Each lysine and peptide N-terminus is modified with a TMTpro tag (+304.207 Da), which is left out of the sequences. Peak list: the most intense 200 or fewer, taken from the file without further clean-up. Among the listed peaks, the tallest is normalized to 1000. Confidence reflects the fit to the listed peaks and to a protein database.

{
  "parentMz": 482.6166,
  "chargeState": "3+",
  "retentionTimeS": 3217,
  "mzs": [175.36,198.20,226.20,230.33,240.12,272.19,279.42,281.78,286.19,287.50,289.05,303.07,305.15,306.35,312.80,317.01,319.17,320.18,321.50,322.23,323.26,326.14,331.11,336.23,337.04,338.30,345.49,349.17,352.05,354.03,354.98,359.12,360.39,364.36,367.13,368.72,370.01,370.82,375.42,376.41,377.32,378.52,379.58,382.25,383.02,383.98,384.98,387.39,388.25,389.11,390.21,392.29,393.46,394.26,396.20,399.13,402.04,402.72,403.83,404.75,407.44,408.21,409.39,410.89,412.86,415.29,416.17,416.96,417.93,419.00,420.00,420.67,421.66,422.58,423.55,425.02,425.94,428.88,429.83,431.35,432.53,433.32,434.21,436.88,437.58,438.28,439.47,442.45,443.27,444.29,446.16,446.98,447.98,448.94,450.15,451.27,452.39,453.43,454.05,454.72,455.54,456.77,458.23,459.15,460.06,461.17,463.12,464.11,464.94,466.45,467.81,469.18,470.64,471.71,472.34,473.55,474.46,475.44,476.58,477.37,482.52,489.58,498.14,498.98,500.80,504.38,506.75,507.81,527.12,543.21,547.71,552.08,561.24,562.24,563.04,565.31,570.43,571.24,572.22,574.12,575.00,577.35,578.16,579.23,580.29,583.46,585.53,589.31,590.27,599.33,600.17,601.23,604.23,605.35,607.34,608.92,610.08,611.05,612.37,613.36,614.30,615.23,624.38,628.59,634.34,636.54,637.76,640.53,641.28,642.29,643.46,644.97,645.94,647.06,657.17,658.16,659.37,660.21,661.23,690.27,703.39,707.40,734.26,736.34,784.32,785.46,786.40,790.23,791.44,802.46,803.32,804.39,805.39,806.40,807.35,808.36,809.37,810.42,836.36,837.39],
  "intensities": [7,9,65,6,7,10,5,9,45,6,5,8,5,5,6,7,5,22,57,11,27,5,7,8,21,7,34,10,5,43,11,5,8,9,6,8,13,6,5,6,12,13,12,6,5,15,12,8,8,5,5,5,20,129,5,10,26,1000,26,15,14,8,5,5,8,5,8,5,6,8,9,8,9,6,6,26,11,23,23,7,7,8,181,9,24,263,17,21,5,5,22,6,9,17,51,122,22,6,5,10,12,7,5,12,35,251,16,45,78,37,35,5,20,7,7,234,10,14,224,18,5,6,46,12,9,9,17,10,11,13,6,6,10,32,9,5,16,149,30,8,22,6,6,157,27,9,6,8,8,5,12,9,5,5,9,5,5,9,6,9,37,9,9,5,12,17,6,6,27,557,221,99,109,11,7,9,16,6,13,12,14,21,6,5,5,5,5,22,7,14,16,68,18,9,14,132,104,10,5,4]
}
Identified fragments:
y1 +K 451.27
y2 +Q 579.23
y3 +Q 707.40
y4 +P 804.39
y4(2+) 402.72
y5(2+) +A 438.28
b2 +EH 571.24
b3 +A 642.29
a3 614.30
b1 or b5(2+) 434.21
p-H2O(3+) 476.58
y1+i 452.39
b2+i 572.22
y2+i 580.29
b3+i 643.46
y4+i 805.39
Top hit: EHAPQQK - very high
Mods: only the fixed ones
Chemical formula: C51[13C]14H106N14[15N]4O18
Calculated mass: 1444.8284 Da
Mass error: -0.3 ppm

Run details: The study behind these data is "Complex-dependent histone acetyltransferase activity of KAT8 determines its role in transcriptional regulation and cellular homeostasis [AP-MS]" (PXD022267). Material from Homo sapiens was analysed. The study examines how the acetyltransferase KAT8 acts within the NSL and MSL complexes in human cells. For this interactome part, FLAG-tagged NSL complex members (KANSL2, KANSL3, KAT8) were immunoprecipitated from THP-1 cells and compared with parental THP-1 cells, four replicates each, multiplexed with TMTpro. Experimental condition: strain: THP-1; material: cells, anti-FLAG immunoprecipitate; treatment: anti-FLAG pull-down; mixed bait: parental, FLAG-KANSL2, FLAG-KANSL3, FLAG-KAT8. Digest: trypsin. Acquired on Orbitrap Fusion Lumos with CID. Fragment tolerance: 0.5 m/z.